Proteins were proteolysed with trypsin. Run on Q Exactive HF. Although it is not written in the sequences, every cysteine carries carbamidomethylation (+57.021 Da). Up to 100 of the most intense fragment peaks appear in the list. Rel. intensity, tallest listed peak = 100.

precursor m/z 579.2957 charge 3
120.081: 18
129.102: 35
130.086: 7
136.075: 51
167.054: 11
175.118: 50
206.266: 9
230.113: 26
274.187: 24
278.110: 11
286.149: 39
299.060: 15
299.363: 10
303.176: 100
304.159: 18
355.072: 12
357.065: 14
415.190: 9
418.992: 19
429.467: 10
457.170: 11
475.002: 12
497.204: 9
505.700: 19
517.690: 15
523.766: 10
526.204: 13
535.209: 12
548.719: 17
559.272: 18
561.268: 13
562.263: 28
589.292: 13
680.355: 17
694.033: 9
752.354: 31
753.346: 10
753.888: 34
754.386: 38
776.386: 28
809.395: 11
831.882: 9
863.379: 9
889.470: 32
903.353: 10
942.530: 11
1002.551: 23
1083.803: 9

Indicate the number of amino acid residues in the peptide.
Its length is 14 residues.

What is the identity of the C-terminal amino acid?
Residue: arginine (R).

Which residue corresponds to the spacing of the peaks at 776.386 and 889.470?
Observed 113.084, residue mass 113.084, matched to leucine or isoleucine (L/I).

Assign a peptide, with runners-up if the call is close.
TQFGYHIIKNTEER
ID confidence: confident

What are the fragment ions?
{"immonium Y": 136.075, "y1": 175.118, "y2-H2O": 286.149, "y12²⁺ iso1": 754.386, "y12²⁺": 753.888, "y7": 889.470, "y6": 776.386, "b2": 230.113, "y8": 1002.551, "y2": 304.159, "immonium F": 120.081, "y11²⁺": 680.355, "y13-NH3²⁺": 809.395, "y3-H2O": 415.190}

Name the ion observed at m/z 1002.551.
The ion y8 accounts for m/z 1002.551: the last 8 residues (IIKNTEER), charge 1+.

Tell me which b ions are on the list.
b2.